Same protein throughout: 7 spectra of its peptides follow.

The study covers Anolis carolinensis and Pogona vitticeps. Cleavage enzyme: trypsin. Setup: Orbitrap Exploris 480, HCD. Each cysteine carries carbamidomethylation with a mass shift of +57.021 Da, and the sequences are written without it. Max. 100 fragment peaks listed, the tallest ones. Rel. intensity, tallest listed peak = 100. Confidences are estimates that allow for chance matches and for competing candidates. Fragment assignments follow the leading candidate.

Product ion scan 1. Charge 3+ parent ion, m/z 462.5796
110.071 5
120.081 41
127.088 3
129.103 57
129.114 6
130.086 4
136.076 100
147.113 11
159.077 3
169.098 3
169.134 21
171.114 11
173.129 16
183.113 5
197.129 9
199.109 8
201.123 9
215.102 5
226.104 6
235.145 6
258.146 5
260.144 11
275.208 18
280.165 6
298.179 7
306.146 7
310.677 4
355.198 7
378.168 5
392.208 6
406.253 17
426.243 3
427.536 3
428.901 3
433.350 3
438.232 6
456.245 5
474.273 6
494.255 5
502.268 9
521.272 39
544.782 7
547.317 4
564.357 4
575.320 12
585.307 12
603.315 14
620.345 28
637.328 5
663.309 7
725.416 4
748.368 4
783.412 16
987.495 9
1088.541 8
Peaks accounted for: 120.08 (immonium F); 129.10 (y1-H2O); 130.09 (y1-NH3); 136.08 (immonium Y); 147.11 (y1); 159.08 (int(TG)); 169.13 (int(PV-CO)); 171.11 (a2); 173.13 (int(VT-CO)); 183.11 (int(VT-H2O)); 197.13 (int(PV)); 199.11 (b2); 201.12 (int(VT)); 215.10 (int(VD)); 258.15 (int(VTG)); 260.14 (int(MK)); 275.21 (y2); 280.17 (b3-H2O); 298.18 (b3); 306.15 (int(TGF)); 310.68 (y5++); 355.20 (int(PVTG)); 378.17 (int(YVD)); 392.21 (y6++); 406.25 (y3); 438.23 (b5-H2O); 456.25 (b5); 494.26 (y8++); 502.27 (int(PVTGF)); 521.27 (y4); 544.78 (y9++); 575.32 (a6); 585.31 (b6-H2O); 603.32 (b6); 620.35 (y5); 748.37 (b7-H2O); 783.41 (y6); 987.50 (y8); 1088.54 (y9)
Interpretation: TPVTGFYVDMKK
Probability: 0.99
Close rivals: none found

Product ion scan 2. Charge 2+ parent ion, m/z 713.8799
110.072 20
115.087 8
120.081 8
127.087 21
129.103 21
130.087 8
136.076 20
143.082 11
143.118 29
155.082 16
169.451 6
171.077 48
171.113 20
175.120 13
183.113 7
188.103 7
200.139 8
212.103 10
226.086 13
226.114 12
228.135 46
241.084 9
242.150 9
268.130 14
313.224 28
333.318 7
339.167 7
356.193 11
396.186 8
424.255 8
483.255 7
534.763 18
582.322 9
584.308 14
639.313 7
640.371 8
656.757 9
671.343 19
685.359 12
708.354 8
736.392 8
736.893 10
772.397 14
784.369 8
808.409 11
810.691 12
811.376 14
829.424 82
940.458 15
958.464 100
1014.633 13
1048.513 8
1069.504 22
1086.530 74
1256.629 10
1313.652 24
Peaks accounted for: 120.08 (immonium F); 136.08 (immonium Y); 143.12 (a2); 171.11 (b2); 175.12 (y1); 200.14 (a3); 228.14 (b3); 242.15 (int(LQ)); 356.19 (int(GGLQ)); 534.76 (y9-H2O++); 772.40 (y6); 829.42 (y7); 940.46 (y8-H2O); 958.46 (y8); 1069.50 (y9-NH3); 1086.53 (y9); 1256.63 (y11); 1313.65 (y12)
Interpretation: IGGLQEGTSYVFR
Probability: 0.90
Close rivals: none found

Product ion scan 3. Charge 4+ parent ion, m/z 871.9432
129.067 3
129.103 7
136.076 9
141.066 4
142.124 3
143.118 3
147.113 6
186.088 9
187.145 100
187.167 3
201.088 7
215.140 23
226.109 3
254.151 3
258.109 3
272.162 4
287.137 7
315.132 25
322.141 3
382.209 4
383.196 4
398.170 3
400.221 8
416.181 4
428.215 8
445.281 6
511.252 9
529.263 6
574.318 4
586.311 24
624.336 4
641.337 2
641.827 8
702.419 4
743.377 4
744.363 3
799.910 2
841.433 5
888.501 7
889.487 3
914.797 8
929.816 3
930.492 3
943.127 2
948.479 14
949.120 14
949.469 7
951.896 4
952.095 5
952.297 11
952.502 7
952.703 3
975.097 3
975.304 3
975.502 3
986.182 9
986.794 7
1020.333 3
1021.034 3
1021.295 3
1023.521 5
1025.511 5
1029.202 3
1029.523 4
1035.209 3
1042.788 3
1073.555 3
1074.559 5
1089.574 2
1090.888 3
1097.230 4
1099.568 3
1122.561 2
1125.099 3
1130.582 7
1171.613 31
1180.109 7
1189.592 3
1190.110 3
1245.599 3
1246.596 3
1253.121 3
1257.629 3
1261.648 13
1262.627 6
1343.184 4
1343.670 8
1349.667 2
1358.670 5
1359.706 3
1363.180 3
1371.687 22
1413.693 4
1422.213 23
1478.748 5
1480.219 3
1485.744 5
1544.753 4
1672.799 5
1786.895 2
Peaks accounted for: 129.07 (int(GA)); 129.10 (y1-H2O); 136.08 (immonium Y); 147.11 (y1); 186.09 (int(AN)); 187.15 (a2); 201.09 (int(AE)); 215.14 (b2); 254.15 (b3-H2O); 258.11 (int(EQ)); 272.16 (b3); 315.13 (int(GEQ)); 322.14 (int(TGY)); 382.21 (b5-H2O); 400.22 (b5); 428.22 (int(IGEQ)); 445.28 (y4); 511.25 (b6-H2O); 529.26 (b6); 574.32 (y5); 586.31 (y10++); 624.34 (b7-H2O); 641.34 (y11-H2O++); 641.83 (y11-NH3++); 702.42 (y6); 743.38 (y13++); 799.91 (y14++); 841.43 (y21+++); 888.50 (y7); 914.80 (y23+++); 948.48 (y24+++); 986.18 (y25+++); 1029.20 (y26+++); 1073.56 (y18++); 1074.56 (y9); 1090.89 (y29+++); 1130.58 (y19++); 1171.61 (y10); 1180.11 (y20++); 1253.12 (y21-NH3++); 1261.65 (y21++); 1343.18 (y22++); 1363.18 (y23-NH3++); 1371.69 (y23++); 1413.69 (y24-NH3++); 1422.21 (y24++); 1478.75 (y25++); 1485.74 (y13)
Interpretation: TIGGAEITGYYVNYREVIGEQPGEWKEANIK
Probability: 0.99
Close rivals: none found

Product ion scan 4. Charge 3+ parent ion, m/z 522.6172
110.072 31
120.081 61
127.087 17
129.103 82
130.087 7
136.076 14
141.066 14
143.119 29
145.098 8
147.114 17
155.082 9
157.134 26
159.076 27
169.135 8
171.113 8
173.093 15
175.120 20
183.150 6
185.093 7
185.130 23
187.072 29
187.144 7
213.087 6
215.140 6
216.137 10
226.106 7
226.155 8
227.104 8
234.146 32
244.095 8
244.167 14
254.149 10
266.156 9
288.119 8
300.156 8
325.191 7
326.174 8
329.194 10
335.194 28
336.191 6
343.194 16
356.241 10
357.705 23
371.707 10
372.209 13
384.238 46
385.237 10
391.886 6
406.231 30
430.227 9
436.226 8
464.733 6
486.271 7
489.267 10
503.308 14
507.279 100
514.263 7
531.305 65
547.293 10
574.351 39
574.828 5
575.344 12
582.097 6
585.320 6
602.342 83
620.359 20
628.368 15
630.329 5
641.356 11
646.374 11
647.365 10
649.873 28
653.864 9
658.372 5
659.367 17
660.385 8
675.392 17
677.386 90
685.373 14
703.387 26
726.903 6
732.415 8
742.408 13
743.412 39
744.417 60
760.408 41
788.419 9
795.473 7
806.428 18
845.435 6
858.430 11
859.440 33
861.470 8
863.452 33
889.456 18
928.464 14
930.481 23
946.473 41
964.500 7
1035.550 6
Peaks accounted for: 120.08 (immonium F); 129.10 (y1-H2O); 130.09 (y1-NH3); 141.07 (int(TG-H2O)); 143.12 (int(GI-CO)); 145.10 (int(AT-CO)); 147.11 (y1); 155.08 (int(AT-H2O)); 159.08 (int(TG)); 171.11 (int(GI)); 173.09 (int(AT)); 187.07 (int(GE)); 187.14 (int(IT-CO)); 215.14 (int(IT)); 216.14 (y2-H2O); 234.15 (y2); 244.10 (int(GEG)); 266.16 (b4++); 288.12 (int(TGE)); 300.16 (int(EGI)); 335.19 (y3); 343.19 (b6-H2O++); 356.24 (a3); 371.71 (b7-H2O++); 384.24 (b3); 406.23 (y4); 436.23 (b8-H2O++); 464.73 (b9-H2O++); 489.27 (y5-H2O); 503.31 (a4); 507.28 (y5); 531.31 (b4); 574.35 (a5); 585.32 (b5-NH3); 602.34 (b5); 620.36 (y6); 659.37 (y7-H2O); 675.39 (a6); 677.39 (y7); 685.37 (b6-H2O); 703.39 (b6); 732.42 (a7); 742.41 (b7-H2O); 760.41 (b7); 788.42 (y8-H2O); 806.43 (y8); 845.44 (y9-H2O); 863.45 (y9); 889.46 (b8); 928.46 (b9-H2O); 946.47 (b9); 964.50 (y10)
Interpretation: RNLFATGEGITATSK
Probability: 0.99
Close rivals: none found

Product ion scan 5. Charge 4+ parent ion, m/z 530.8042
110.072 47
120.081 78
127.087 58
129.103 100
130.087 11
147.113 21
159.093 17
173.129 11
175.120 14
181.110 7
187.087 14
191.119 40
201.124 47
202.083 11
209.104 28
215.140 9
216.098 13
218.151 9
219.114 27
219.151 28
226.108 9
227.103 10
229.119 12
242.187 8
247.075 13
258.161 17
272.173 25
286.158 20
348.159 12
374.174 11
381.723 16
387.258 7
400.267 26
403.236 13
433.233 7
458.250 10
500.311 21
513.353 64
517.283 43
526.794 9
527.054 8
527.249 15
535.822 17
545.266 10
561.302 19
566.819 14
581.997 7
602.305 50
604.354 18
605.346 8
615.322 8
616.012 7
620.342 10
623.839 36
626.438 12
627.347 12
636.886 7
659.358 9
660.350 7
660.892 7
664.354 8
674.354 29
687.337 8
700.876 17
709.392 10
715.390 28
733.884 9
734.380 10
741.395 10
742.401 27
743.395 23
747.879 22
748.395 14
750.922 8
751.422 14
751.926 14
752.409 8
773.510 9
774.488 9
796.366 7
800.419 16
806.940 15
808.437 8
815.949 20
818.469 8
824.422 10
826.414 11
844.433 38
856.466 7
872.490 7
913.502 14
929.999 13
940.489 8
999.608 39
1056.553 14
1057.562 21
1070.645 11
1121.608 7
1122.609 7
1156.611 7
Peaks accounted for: 110.07 (immonium H); 120.08 (immonium F); 175.12 (y1); 242.19 (b2); 272.17 (y2); 374.17 (int(PEF)); 387.26 (y6++); 400.27 (y3); 403.24 (y10+++); 500.31 (y8++); 513.35 (y4); 535.82 (y9++); 561.30 (b10++); 604.35 (y10++); 626.44 (y5); 660.89 (y11++); 674.35 (b12++); 687.34 (b6); 747.88 (b13++); 773.51 (y6); 800.42 (b7); 818.47 (y14++); 913.50 (b8); 999.61 (y8); 1070.65 (y9); 1121.61 (b10); 1122.61 (b10 isotope)
Interpretation: KLNEDSLLHAPEFIIKPR
Probability: 0.99
Close rivals: none found
Probably mixed in: AFELGSPWR (2+), giving 219.11 (b2); 348.16 (b3); 458.25 (y3); 602.31 (y5); 715.39 (y6); 844.43 (y7)

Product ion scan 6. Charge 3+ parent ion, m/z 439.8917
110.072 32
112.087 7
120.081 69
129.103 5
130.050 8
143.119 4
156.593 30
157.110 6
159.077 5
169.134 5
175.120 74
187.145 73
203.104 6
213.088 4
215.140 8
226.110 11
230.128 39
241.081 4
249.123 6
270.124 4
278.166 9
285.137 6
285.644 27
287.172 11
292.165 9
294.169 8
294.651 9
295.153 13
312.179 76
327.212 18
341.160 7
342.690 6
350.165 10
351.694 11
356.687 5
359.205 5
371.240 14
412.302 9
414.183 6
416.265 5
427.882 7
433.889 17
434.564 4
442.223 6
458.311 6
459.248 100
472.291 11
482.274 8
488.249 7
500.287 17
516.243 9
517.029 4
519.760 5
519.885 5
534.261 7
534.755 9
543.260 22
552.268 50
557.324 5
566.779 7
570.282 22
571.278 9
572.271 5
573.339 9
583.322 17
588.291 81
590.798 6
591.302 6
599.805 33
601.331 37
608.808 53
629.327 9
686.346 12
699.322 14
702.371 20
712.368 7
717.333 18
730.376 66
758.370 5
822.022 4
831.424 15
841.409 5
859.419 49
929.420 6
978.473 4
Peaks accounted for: 110.07 (immonium H); 112.09 (immonium R-NH3); 120.08 (immonium F); 156.59 (y2++); 157.11 (y1-H2O); 175.12 (y1); 187.15 (a2); 215.14 (b2); 230.13 (y3++); 285.14 (int(FH)); 285.64 (y4-H2O++); 292.17 (b5-H2O++); 294.17 (y2-H2O); 294.65 (y4++); 295.15 (y2-NH3); 312.18 (y2); 350.17 (y5-H2O++); 356.69 (b6-H2O++); 371.24 (b3); 433.89 (precursor-H2O+++); 442.22 (y3-NH3); 459.25 (y3); 472.29 (a4); 482.27 (b4-H2O); 500.29 (b4); 516.24 (int(RETE)); 543.26 (y8-H2O++); 552.27 (y8++); 570.28 (y4-H2O); 572.27 (b9++); 573.34 (a5); 583.32 (b5-H2O); 588.29 (y4); 599.81 (y9-H2O++); 601.33 (b5); 608.81 (y9++); 699.32 (y5-H2O); 712.37 (b6-H2O); 717.33 (y5); 730.38 (b6); 831.42 (a7); 841.41 (b7-H2O); 859.42 (b7); 929.42 (y7-H2O)
Interpretation: TLRETEEFHR
Probability: 0.99
Close rivals: none found

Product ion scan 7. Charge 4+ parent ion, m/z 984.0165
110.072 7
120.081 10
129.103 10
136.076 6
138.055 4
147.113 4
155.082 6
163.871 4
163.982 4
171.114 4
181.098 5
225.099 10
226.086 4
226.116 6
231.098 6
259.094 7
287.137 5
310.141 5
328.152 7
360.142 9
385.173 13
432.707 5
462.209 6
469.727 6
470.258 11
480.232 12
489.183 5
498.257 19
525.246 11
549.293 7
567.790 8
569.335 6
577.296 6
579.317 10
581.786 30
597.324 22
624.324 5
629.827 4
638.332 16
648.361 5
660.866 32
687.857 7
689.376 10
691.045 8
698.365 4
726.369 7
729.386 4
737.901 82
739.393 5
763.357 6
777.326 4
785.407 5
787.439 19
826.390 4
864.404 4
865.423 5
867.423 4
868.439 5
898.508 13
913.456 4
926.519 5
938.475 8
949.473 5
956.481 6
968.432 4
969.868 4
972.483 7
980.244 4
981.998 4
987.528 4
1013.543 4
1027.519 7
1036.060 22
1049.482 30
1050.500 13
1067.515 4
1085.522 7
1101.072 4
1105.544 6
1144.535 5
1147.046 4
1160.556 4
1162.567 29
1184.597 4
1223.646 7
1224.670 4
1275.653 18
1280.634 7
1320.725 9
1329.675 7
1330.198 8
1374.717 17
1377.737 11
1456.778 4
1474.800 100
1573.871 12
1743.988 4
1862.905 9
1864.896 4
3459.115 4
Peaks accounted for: 110.07 (immonium H); 129.10 (y1-H2O); 147.11 (y1); 155.08 (int(PG)); 171.11 (int(GI)); 225.10 (b2); 231.10 (int(TE)); 259.09 (int(EE)); 287.14 (int(TGQ)); 310.14 (int(EPT-H2O)); 328.15 (int(EPT)); 360.14 (int(TEE)); 385.17 (int(PTEG)); 432.71 (b8++); 462.21 (b5-H2O); 489.18 (int(TEEE)); 498.26 (y9-H2O++); 525.25 (b10++); 549.29 (y5); 581.79 (b11++); 597.32 (int(PTEGIV)); 638.33 (b12++); 648.36 (y6); 660.87 (y12++); 687.86 (b13++); 689.38 (y13++); 691.05 (y20+++); 729.39 (b14-H2O++); 737.90 (y14++); 763.36 (b7); 785.41 (y7); 787.44 (y15++); 864.40 (b8); 867.42 (b16++); 898.51 (y8); 987.53 (y19++); 1013.54 (y9); 1036.06 (y20++); 1049.48 (b10); 1162.57 (b11); 1275.65 (b12); 1320.73 (y12); 1329.68 (y25++); 1374.72 (b13); 1377.74 (y13); 1456.78 (y14-H2O); 1474.80 (y14); 1573.87 (y15); 1743.99 (y17); 1862.91 (b17)
Interpretation: SHPSAPWTGQIIVTEEEPTEGIVPGPPLDLHVTEATK
Probability: 0.90
Close rivals: none found

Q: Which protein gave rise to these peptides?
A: Myomesin-1 isoform X1 (MYOM1, A0ABM5GB75, Pogona vitticeps).